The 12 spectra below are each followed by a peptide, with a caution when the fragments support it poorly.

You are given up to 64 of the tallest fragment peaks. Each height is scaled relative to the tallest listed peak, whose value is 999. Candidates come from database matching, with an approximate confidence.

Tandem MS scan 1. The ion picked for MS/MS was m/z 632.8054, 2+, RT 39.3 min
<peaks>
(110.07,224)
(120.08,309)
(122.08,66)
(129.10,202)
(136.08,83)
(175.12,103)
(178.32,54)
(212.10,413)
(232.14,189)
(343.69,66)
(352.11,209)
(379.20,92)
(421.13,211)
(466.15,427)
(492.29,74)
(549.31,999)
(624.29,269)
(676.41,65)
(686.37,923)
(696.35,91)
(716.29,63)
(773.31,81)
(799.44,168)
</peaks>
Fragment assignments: none made
Proposed peptides: no confident match
Precursor neutral mass: 1263.596 Da

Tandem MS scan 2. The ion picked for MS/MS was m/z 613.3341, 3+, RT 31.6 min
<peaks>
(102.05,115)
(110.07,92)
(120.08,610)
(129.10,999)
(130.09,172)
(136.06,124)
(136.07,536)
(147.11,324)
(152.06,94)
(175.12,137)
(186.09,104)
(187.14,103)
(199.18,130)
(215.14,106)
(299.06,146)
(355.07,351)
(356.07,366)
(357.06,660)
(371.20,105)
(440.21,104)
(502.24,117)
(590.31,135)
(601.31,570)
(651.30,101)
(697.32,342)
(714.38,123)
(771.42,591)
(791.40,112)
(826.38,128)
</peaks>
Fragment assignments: 129.10 -> y1-18, 120.08 -> b2-17^2+, 771.42 -> b7, 601.31 -> b5, 136.07 -> Imm-Y, 147.11 -> y1, 130.09 -> y1-17, 590.31 -> y5, 714.38 -> b6, 502.24 -> b4, 371.20 -> b3
Proposed peptides:
1) RVDMVIGVSYKSDLQK (0.90)
Modifications: none
Matched intensity: 56%
Source protein: Small-conductance mechanosensitive channel (VC_0480, Q9KUN5)
Taxon: Vibrio cholerae
Precursor neutral mass: 1836.980 Da

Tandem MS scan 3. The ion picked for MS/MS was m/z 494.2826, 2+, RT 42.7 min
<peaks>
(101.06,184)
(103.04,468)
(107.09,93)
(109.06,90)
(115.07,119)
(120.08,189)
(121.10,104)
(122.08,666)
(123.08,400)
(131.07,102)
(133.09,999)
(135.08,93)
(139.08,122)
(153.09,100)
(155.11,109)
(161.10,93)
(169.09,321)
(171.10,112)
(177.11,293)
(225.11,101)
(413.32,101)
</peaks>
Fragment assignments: none made
Proposed peptides: no peptide assigned
Precursor neutral mass: 986.551 Da

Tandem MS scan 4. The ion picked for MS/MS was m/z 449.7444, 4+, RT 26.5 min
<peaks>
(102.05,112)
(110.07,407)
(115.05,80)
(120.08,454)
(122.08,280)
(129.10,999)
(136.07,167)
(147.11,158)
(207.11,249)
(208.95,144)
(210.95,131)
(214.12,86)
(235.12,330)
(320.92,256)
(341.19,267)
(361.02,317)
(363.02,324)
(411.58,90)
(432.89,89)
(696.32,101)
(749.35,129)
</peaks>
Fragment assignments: 129.10 -> b2^2+, 110.07 -> Imm-H, 147.11 -> y1, 102.05 -> Imm-E
Proposed peptides:
1) KKVDSAELDAHIQDVK (0.45)
2) TKPHVNVGTIGHVDHGK (0.20)
More than one sequence is compatible with the scan.
Precursor neutral mass: 1794.948 Da

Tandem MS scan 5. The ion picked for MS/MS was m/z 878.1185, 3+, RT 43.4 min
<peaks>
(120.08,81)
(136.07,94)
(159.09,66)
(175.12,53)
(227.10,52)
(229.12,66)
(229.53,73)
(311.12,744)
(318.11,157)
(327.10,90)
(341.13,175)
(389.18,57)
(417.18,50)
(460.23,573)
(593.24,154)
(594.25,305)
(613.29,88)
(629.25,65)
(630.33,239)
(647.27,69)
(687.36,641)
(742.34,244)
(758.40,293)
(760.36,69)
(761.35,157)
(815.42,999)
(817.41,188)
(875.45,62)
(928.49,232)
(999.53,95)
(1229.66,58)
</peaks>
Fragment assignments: 815.42 -> y9, 687.36 -> y7, 460.23 -> y4, 758.40 -> y8, 742.34 -> b7-18, 630.33 -> y6, 928.49 -> y10, 318.11 -> b3, 999.53 -> y11, 760.36 -> b7, 647.27 -> b6, 229.12 -> int(VE), 629.25 -> b6-18, 389.18 -> a4, 175.12 -> y1, 417.18 -> b4
Proposed peptides:
1) AMDVETISTGSLSLDIALGAGGLPMGR (0.90)
Modifications: none
Matched intensity: 62%
Source protein: Protein RecA (recA, P45383)
Taxon: Vibrio cholerae
Precursor neutral mass: 2631.334 Da

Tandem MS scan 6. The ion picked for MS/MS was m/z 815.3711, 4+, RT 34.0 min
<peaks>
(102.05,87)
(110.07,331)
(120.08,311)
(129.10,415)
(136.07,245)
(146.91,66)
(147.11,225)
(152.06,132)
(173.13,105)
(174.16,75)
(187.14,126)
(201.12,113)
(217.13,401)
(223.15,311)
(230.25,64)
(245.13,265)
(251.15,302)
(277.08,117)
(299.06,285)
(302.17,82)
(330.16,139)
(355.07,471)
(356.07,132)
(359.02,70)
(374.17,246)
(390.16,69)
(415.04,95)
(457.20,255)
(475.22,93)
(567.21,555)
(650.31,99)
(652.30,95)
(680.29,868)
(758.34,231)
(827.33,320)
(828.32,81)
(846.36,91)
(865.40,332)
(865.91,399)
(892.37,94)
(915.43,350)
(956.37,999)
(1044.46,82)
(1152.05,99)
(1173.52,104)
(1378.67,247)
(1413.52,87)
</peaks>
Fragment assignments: 956.37 -> b8, 680.29 -> b6, 567.21 -> b5, 129.10 -> y1-18, 217.13 -> int(PF-28), 915.43 -> y8, 865.40 -> y15^2+, 110.07 -> Imm-H, 827.33 -> b7, 120.08 -> Imm-F, 245.13 -> int(PF), 374.17 -> int(EPF), 758.34 -> y13^2+, 147.11 -> y1, 330.16 -> int(ETV), 277.08 -> int(M(ox)E), 201.12 -> int(TV), 173.13 -> int(TV-28), 1173.52 -> y10, 1152.05 -> y20^2+, 650.31 -> y6, 652.30 -> a6, 892.37 -> b8-64, 475.22 -> int(PFET), 102.05 -> Imm-E, 1044.46 -> y9, 390.16 -> int(LM(ox)E)
Proposed peptides:
1) HEDGQLM(ox)EPFETVTIDVQEEHQGGIM(ox)EK (0.90)
Modifications: oxidation on M7 and oxidation on M26
Matched intensity: 66%
Source protein: Large ribosomal subunit assembly factor BipA (bipA, Q9KNJ4)
Taxon: Vibrio cholerae
Precursor neutral mass: 3257.455 Da

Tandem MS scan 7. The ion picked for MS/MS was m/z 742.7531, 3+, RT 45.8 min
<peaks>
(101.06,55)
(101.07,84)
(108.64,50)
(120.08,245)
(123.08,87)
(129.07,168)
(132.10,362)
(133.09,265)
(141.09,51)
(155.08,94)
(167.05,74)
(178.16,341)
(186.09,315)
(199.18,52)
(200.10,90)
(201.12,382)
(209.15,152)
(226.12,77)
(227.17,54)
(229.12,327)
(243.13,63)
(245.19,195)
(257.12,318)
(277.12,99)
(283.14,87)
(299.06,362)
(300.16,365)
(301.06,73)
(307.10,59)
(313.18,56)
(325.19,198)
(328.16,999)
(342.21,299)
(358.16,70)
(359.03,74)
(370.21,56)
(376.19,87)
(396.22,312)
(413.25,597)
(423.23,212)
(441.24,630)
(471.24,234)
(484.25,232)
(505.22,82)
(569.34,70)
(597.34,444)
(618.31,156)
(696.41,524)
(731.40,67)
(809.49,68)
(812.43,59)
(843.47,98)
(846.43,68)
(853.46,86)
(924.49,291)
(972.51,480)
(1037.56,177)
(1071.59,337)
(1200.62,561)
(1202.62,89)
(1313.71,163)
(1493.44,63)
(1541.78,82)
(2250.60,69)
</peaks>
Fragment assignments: 328.16 -> b5, 441.24 -> b6, 597.34 -> int(PPFAAL), 300.16 -> a5, 132.10 -> y1, 257.12 -> b4, 186.09 -> b3, 924.49 -> b11, 120.08 -> Imm-F, 471.24 -> int(EVEL), 484.25 -> int(PPFAA), 423.23 -> b6-18, 245.19 -> y2, 129.07 -> b2, 200.10 -> int(AGA), 376.19 -> int(VFE), 853.46 -> b10, 101.07 -> a2, 505.22 -> int(FEVE), 358.16 -> int(EVE), 313.18 -> int(GAAI), 227.17 -> y2-18
Proposed peptides:
1) GAGAAIPPFAALVFEVELLDIL (0.90)
Modifications: none
Matched intensity: 43%
Source protein: Peptidyl-prolyl cis-trans isomerase (VC_2568, Q9KP11)
Taxon: Vibrio cholerae
Precursor neutral mass: 2225.237 Da

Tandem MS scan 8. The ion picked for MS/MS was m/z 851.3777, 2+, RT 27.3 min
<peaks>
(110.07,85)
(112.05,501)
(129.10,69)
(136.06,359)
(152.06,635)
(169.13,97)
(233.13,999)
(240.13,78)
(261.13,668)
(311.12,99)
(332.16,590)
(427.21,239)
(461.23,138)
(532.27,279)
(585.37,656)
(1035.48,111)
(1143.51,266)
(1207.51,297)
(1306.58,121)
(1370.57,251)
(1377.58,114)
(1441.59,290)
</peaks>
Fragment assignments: 233.13 -> a2, 261.13 -> b2, 332.16 -> b3, 1207.51 -> y13, 1441.59 -> y15, 532.27 -> y6, 1370.57 -> y14, 461.23 -> y5, 1306.58 -> y14-64, 1035.48 -> y11, 129.10 -> y1-18
Proposed peptides:
1) M(ox)IAYGDADAM(ox)VAGGAEK (0.90)
Modifications: oxidation on M1 and oxidation on M10
Matched intensity: 55%
Source protein: 3-oxoacyl-[acyl-carrier-protein] synthase 2 (fabF, Q9KQH9)
Taxon: Vibrio cholerae
Precursor neutral mass: 1700.741 Da

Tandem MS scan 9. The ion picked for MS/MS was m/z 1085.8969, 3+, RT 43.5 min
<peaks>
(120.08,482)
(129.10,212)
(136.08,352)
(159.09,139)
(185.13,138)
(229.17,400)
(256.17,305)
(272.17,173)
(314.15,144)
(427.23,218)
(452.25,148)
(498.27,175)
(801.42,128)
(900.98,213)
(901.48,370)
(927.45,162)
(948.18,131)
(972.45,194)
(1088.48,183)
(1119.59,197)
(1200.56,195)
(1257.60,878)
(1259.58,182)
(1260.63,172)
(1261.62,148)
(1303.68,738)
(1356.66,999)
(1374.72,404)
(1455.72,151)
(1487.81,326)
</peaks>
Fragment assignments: 1356.66 -> y12, 1257.60 -> y11, 1303.68 -> b12, 120.08 -> Imm-F, 1374.72 -> b13, 901.48 -> b18^2+ iso1, 136.08 -> Imm-Y, 1487.81 -> b14, 256.17 -> b3, 900.98 -> b18^2+, 129.10 -> y1-18, 1200.56 -> y10, 972.45 -> y8, 1455.72 -> y13, 452.25 -> y4, 185.13 -> b2
Proposed peptides:
1) AIALEELQQHAVALGANAVVGIDLDYETFGK (0.90)
Modifications: none
Matched intensity: 71%
Source protein: UPF0145 protein VC_A0951 (VC_A0951, Q9KKZ9)
Taxon: Vibrio cholerae
Precursor neutral mass: 3254.669 Da

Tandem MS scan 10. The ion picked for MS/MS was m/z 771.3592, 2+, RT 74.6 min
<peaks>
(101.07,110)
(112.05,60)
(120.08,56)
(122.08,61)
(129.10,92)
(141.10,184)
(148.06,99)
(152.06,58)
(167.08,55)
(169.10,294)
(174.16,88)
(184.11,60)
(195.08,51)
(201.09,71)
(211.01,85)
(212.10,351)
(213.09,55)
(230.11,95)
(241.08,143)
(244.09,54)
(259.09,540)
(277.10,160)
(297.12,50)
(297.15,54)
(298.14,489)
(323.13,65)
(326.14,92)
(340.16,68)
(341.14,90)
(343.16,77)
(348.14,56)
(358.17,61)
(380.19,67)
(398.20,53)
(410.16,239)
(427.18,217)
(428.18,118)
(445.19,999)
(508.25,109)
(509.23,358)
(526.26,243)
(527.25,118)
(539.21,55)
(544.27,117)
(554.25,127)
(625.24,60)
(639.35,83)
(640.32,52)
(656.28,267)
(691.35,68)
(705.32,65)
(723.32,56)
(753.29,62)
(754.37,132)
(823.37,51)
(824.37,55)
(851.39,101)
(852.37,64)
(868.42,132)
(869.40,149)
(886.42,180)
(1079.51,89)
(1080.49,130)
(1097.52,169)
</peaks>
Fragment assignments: 445.19 -> y4, 259.09 -> y2-18, 298.14 -> int(PAE), 509.23 -> int(PNPAE), 212.10 -> b2-18, 169.10 -> int(PA), 656.28 -> y6, 526.26 -> b5-18, 427.18 -> y4-18, 141.10 -> int(PA-28), 886.42 -> b8, 1097.52 -> b10, 277.10 -> y2, 869.40 -> b8-17, 754.37 -> b7-18, 868.42 -> b8-18, 1080.49 -> b10-17, 527.25 -> b5-17, 428.18 -> b4-17, 544.27 -> b5, 101.07 -> a1, 148.06 -> y1, 230.11 -> b2, 326.14 -> int(NPN), 341.14 -> b3-17, 1079.51 -> b10-18, 343.16 -> int(LDN), 201.09 -> int(AE), 340.16 -> b3-18, 380.19 -> int(PNPA), 358.17 -> b3, 348.14 -> y3, 213.09 -> b2-17, 640.32 -> b6-17
Proposed peptides:
1) QTQSVLDNPNPAEE (0.99)
Modifications: none
Matched intensity: 74%
Source protein: N5-carboxyaminoimidazole ribonucleotide mutase (purE, Q9KVT7)
Taxon: Vibrio cholerae
Precursor neutral mass: 1540.704 Da

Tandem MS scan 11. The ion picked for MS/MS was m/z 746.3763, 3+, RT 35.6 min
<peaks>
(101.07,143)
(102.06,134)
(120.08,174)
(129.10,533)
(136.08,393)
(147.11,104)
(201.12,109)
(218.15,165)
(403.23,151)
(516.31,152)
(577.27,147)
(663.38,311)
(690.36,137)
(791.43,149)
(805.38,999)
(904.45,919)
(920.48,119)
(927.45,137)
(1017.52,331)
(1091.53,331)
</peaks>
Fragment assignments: none made
Proposed peptides: no reliable match
Precursor neutral mass: 2236.107 Da

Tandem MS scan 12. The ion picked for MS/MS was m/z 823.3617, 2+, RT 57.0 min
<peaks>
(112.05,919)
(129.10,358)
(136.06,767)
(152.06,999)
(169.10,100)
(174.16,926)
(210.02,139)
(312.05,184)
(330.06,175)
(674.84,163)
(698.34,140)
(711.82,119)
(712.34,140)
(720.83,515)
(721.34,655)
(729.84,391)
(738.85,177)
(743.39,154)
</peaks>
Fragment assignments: none made
Proposed peptides: no reliable match
Precursor neutral mass: 1644.709 Da

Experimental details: Organism of origin: Vibrio cholerae O1 biovar El Tor str. N16961. Anti-FLAG co-immunoprecipitation from mid-log LB cultures; SP3 cleanup, reduction, alkylation, trypsin digestion; nanoLC on Acclaim PepMap C18 (50 cm) coupled to Q Exactive Plus; Proteome Discoverer SequestHT search. Experimental condition: material: cell lysate immunoprecipitate; genotype: wild type with empty vector control; treatment: anti-FLAG pull-down; medium: LB; time: mid-log phase. Proteins were digested with trypsin. Recorded with HCD fragmentation (instrument: Q Exactive Plus).